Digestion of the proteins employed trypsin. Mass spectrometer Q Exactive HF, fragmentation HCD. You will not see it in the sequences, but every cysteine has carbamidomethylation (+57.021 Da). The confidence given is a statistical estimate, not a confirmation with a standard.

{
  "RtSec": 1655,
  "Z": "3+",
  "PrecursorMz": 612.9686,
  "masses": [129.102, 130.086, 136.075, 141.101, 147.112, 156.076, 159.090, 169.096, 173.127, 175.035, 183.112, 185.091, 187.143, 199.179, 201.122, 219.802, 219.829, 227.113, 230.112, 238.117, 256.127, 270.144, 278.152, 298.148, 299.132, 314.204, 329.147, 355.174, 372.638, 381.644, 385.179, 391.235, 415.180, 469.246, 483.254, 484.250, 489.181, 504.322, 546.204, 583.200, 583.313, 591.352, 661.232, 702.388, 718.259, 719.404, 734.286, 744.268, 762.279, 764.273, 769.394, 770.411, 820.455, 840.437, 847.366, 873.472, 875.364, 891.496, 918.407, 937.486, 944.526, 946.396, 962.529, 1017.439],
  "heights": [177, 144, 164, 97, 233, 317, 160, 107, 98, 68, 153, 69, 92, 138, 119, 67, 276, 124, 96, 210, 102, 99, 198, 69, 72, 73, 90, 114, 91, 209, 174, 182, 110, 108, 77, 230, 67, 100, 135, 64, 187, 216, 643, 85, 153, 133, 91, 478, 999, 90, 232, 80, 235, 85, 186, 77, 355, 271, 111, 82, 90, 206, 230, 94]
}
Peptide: RGDCGDTLAATQSLLMK [99%]
Chemical formula: C74H129N23O27S2 | Precursor error: -1.6 ppm | Cleavages seen: 13 of 16 | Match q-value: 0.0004 | Measured neutral mass: 1835.884 Da | Cleavage: one end was not made by the enzyme | Order not shown by the fragments: R1-C4
Peak labels:
129.10 y1-H2O
130.09 y1-NH3
147.11 y1
156.08 b3-H2O++
173.13 SL-CO internal
183.11 SL-H2O internal
201.12 SL internal
230.11 TQ internal
278.15 y2
314.20 SLL internal
372.64 b7-H2O++
381.64 b7++
391.24 y3
489.18 b4
504.32 y4
546.20 b5
591.35 y5
661.23 b6
702.39 y6-NH3
719.40 y6
734.29 a7
744.27 b7-H2O
762.28 b7
820.46 y7
847.37 a8
873.47 y8-H2O
875.36 b8
891.50 y8
918.41 a9
944.53 y9-H2O
946.40 b9
962.53 y9
1017.44 b10